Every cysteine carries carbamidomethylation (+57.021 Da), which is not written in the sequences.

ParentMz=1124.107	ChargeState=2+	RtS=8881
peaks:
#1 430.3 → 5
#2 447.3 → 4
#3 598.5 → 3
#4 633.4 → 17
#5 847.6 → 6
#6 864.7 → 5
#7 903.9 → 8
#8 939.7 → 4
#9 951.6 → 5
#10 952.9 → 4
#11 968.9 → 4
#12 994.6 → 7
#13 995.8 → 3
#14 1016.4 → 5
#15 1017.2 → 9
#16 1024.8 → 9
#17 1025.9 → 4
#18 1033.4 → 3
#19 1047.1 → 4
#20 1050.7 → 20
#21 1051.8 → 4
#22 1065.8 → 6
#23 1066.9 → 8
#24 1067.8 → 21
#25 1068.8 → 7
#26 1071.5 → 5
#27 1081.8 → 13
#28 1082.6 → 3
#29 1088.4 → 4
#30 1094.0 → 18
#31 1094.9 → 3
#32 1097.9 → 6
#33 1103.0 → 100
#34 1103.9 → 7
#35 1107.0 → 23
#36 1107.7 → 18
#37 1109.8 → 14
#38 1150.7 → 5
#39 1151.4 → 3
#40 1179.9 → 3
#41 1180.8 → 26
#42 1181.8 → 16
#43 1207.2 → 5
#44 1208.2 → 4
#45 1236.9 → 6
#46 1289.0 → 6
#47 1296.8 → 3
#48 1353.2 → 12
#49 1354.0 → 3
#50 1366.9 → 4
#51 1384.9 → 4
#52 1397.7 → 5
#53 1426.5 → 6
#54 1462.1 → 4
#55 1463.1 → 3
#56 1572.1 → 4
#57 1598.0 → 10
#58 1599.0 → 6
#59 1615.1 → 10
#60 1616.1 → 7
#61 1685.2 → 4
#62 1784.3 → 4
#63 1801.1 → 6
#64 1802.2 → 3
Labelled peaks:
mz,ion
430.3,y4-NH3+
447.3,y4+
598.5,b5+
633.4,y6+
847.6,y8+
864.7,b8-NH3+
994.6,y9+
995.8,y9+ isotope
1050.7,b10-NH3+
1051.8,b10-NH3+ isotope
1067.8,b10+
1068.8,b10+ isotope
1180.8,y11+
1181.8,y11+ isotope
1236.9,b12-NH3+
1366.9,y13+
1598.0,b15-NH3+
1599.0,b15-NH3+ isotope
1615.1,b15+
1616.1,b15+ isotope
1685.2,b16-NH3+
1801.1,b17+
1802.2,b17+ isotope
Call: [+43.0058]-GLVERIGIADSVFTISVNGEK
Certainty: probable, 85%
Next best: none in contention
Monoisotopic mass: 2246.1907 Da
Explained intensity: 36%
Backbone bonds with an ion: 7 of 20
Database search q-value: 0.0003
Order not fixed by the main ion series: G1-R5, I6-I8, A9-D10, S11-V12, T14-I15, S16-V17, N18-K21

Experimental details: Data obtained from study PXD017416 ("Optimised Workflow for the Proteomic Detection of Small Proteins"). Biological source: Bacillus subtilis subsp. subtilis str. 168. Experimental condition: strain: 168 trp+; material: cells; extract: Lys-C digest; method: LTQ Orbitrap Elite, CID. Acquired with CID fragmentation. Low-resolution MS/MS; allow 0.5 m/z on fragment masses.